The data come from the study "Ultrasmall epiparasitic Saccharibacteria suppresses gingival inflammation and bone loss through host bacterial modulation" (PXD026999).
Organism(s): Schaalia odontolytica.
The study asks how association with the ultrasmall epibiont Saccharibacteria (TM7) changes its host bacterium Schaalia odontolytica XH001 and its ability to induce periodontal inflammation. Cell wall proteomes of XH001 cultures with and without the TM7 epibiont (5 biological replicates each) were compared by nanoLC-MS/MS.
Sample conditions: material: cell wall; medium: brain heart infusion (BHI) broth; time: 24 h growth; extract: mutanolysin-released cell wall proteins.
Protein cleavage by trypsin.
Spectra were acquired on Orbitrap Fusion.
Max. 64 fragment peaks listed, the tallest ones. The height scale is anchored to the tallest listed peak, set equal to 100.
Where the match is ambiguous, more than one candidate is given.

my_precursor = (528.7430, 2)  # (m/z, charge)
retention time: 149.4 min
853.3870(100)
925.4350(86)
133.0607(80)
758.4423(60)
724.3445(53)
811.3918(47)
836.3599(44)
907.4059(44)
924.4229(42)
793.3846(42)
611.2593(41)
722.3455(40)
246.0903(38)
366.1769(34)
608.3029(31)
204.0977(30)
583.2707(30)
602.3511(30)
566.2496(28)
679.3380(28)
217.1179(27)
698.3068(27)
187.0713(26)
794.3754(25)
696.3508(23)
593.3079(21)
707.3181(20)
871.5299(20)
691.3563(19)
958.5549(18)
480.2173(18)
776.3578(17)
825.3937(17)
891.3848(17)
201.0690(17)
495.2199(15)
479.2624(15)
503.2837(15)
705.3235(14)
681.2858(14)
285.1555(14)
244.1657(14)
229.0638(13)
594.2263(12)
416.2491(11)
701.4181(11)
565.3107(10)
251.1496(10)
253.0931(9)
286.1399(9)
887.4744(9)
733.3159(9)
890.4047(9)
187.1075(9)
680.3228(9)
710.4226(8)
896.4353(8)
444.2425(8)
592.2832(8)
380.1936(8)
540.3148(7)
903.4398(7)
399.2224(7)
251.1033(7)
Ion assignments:
  133.0607 y1+ +N
  204.0977 y2+ +A
  698.3068 y6+
  811.3918 y7+ +L
  925.4350 y8+ +N
  246.0903 b2+ +MN
  611.2593 b5+ +LDH
  724.3445 b6+ +L
  853.3870 b7+ +E
  924.4229 b8+ +A
  187.0713 y2-NH3+
  681.2858 y6-NH3+
  793.3846 y7-H2O+
  229.0638 b2-NH3+
  707.3181 b6-NH3+
  836.3599 b7-NH3+
  696.3508 a6+
  825.3937 a7+
  251.1496 internal HL
  253.0931 internal DH
  366.1769 internal LDH
  380.1936 internal HLE
  479.2624 internal LDHL
  480.2173 internal NLDH
  495.2199 internal DHLE
Likeliest peptide: MNLDHLEAN
How sure: very strong, 99%
PTMs: none
Formula: C43H69N13O16S